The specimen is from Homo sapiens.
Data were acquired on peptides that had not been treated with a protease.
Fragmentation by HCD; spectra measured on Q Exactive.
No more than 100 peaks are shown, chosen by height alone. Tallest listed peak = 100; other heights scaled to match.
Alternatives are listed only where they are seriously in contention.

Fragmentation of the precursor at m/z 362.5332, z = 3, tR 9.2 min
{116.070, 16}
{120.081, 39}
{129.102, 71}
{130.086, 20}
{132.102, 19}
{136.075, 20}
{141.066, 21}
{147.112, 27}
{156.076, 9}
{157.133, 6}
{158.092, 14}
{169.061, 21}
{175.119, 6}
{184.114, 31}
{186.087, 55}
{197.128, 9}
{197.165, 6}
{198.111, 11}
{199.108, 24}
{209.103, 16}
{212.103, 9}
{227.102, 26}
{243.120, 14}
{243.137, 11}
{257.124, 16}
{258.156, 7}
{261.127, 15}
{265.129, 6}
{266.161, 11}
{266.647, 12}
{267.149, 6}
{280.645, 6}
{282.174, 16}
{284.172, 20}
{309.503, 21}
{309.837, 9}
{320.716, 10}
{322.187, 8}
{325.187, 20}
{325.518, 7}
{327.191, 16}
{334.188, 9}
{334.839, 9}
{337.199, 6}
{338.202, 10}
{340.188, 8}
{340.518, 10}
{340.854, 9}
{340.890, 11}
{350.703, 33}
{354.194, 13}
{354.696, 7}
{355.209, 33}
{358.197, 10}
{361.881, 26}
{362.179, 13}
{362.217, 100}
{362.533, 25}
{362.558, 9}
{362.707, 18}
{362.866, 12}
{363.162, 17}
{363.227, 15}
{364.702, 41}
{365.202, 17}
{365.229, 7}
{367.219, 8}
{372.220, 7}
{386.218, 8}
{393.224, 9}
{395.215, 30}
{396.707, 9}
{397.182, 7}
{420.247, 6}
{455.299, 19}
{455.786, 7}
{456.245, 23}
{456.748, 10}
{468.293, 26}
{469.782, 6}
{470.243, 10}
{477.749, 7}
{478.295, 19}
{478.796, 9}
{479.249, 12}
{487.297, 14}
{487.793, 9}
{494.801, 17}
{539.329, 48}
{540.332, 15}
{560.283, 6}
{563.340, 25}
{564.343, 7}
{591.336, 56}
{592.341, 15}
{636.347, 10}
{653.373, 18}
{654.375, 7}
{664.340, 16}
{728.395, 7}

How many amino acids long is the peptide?
The peptide has 9 residues.

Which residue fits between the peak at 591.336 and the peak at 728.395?
A gap of 137.059 fits histidine (H), residue mass 137.059.

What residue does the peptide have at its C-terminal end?
L/I (leucine or isoleucine).

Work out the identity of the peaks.
132.102  y1 +L
358.197  y3 +PE
258.156  b2 +RT
395.215  b3 +H
198.111  b3++
591.336  b5 +PV
728.395  b6 +H
364.702  b6++
477.749  b8++ +PE
243.137  y2-H2O
340.188  y3-H2O
456.245  y8-H2O++
367.219  a3
563.340  a5
362.533  parent+++
362.866  parent+++ 13C
365.202  b6++ 13C
456.748  y8-H2O++ 13C
564.343  a5 13C
592.341  b5 13C

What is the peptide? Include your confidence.
RTHPVHPEL
Confidence in the match: high
Runners-up: nothing close

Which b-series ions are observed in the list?
b2, b3, b5, b6 and b8.

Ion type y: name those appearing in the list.
y1 and y3.

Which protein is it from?
DNA replication licensing factor MCM6 (MCM6, Q14566), residues 143 to 151.